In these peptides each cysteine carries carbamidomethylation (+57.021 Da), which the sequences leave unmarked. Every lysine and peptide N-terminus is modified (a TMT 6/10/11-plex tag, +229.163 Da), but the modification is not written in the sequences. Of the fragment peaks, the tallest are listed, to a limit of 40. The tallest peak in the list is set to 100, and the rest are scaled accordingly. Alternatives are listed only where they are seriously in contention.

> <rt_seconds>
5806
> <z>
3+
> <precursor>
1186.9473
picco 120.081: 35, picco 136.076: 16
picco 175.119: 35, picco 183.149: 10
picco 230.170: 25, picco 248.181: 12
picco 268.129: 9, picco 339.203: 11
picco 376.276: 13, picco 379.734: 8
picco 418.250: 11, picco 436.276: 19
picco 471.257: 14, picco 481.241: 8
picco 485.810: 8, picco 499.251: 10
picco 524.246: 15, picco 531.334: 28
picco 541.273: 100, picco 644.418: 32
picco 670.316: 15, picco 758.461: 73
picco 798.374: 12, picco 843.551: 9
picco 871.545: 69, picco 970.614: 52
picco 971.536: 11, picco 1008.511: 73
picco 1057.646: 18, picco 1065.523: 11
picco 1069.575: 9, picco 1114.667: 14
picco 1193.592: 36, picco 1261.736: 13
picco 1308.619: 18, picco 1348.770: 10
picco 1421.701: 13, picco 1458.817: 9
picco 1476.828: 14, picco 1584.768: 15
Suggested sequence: STLLNLVSGFSQPTSGGVYLDGQPIQEPGPDR
Probability correct: 99%
Calculated mass: 3557.8205 Da | Matched intensity: 86% | Bond coverage: 20 of 31 | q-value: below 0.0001 | Protein match: Nitrate import ATP-binding protein NrtD (nrtD, P38046) | Organism: Synechococcus elongatus | Measured neutral mass: 3557.820 Da | Order taken from the database: S1-T2, P13-V18, G22-Q23, P24-I25, P28-D31
Peak labels:
m/z 175.119: y1+ +R
m/z 541.273: y5+
m/z 670.316: y6+ +E
m/z 798.374: y7+ +Q
m/z 1008.511: y9+ +PI
m/z 1193.592: y11+ +GQ
m/z 1308.619: y12+ +D
m/z 1421.701: y13+ +L
m/z 1584.768: y14+ +Y
m/z 418.250: b2+ +ST
m/z 531.334: b3+ +L
m/z 644.418: b4+ +L
m/z 758.461: b5+ +N
m/z 871.545: b6+ +L
m/z 970.614: b7+ +V
m/z 1057.646: b8+ +S
m/z 1114.667: b9+ +G
m/z 1261.736: b10+ +F
m/z 1348.770: b11+ +S
m/z 1476.828: b12+ +Q
m/z 524.246: y5-NH3+
m/z 1458.817: b12-H2O+
m/z 843.551: a6+
m/z 339.203: QPI internal
m/z 499.251: PTSGGV internal
m/z 120.081: F immonium
m/z 136.076: Y immonium
m/z 230.170: cleaved tag

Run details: The sample originates from Synechococcus elongatus PCC 7942 = FACHB-805. Recorded for this sample: strain: PCC 7942. Digestion was done with trypsin. The mass spectrometer was Q Exactive HF.